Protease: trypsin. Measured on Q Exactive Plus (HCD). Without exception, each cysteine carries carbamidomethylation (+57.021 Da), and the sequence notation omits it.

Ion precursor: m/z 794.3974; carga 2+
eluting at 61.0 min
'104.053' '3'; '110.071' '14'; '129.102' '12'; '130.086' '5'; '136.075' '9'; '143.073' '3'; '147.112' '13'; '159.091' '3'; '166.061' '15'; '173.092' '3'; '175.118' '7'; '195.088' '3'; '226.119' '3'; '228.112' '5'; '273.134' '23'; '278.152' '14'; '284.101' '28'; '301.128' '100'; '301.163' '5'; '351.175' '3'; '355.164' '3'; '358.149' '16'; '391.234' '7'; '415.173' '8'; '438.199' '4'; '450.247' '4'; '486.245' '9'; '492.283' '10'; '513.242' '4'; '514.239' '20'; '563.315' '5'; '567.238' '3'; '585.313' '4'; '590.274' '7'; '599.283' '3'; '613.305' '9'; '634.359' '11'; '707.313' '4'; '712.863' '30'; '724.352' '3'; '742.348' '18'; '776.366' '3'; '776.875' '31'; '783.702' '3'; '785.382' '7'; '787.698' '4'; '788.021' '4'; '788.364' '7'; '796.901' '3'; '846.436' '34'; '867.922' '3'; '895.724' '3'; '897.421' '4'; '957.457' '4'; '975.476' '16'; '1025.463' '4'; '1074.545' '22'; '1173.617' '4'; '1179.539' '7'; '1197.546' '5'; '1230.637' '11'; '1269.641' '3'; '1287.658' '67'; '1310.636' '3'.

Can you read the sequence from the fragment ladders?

For the precursor at m/z 794.3974 in charge state 2+, the neutral mass is 1586.780 Da.

y fragments, read from the C-terminus, starting with one water and one proton (19.018):
y1 147.112: +128.094 = K
y2 278.152: +131.040 = M
y3 391.234: +113.082 = L/I
y4 492.283: +101.049 = T
y5 563.315: +71.032 = A
y6 634.359: +71.044 = A
y8 846.436: +212.077 = a mass that would fit D + P
y9 975.476: +129.040 = E
y10 1074.545: +99.069 = V
y11 1173.617: +99.072 = V
y12 1230.637: +57.020 = G
y13 1287.658: +57.021 = G
The whole peptide (MH+) lies 300.13 above the last y ion, matching a mass that would fit H + Y, or N + W

Here is the b series, read from the N-terminus and starting from a proton (1.007):
b2 301.128: +300.121 = a mass that would fit H + Y, or N + W
b3 358.149: +57.021 = G
b4 415.173: +57.024 = G
b5 514.239: +99.066 = V
b6 613.305: +99.066 = V
b7 742.348: +129.043 = E
b(n) 1025.463: +283.115 = a mass that would fit P + W
b(n) 1197.546: +172.083 = a mass that would fit A + T
b(n) 1310.636: +113.090 = L/I
MH+ less water exceeds the last b ion by 259.14, corresponding to a mass that would fit K + M

Partial sequence: {300.121}GGVVE{212.077}AATLMK. Any L could be I.

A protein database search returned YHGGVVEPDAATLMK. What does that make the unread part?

300.121 = YH (calculated 300.122)
212.077 = PD (calculated 212.080)
The peptide's calculated mass is 1586.776 Da.

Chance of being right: 99%
Peak labels:
* 104.053 = M immonium
* 110.071 = H immonium
* 129.102 = y_1-H2O
* 130.086 = y_1-NH3
* 136.075 = Y immonium
* 147.112 = y_1
* 173.092 = AT internal
* 195.088 = HG internal
* 273.134 = a_2
* 278.152 = y_2
* 301.128 = b_2
* 351.175 = HGGV internal
* 358.149 = b_3
* 391.234 = y_3
* 415.173 = b_4
* 486.245 = a_5
* 492.283 = y_4
* 513.242 = b_10++
* 514.239 = b_5
* 563.315 = y_5
* 585.313 = a_6
* 590.274 = b_12-H2O++
* 599.283 = b_12++
* 613.305 = b_6
* 634.359 = y_6
* 712.863 = y_14++
* 742.348 = b_7
* 785.382 = precursor-H2O++
* 846.436 = y_8
* 957.457 = y_9-H2O
* 975.476 = y_9
* 1025.463 = b_10
* 1074.545 = y_10
* 1173.617 = y_11
* 1179.539 = b_12-H2O
* 1197.546 = b_12
* 1230.637 = y_12
* 1269.641 = y_13-H2O
* 1287.658 = y_13
* 1310.636 = b_13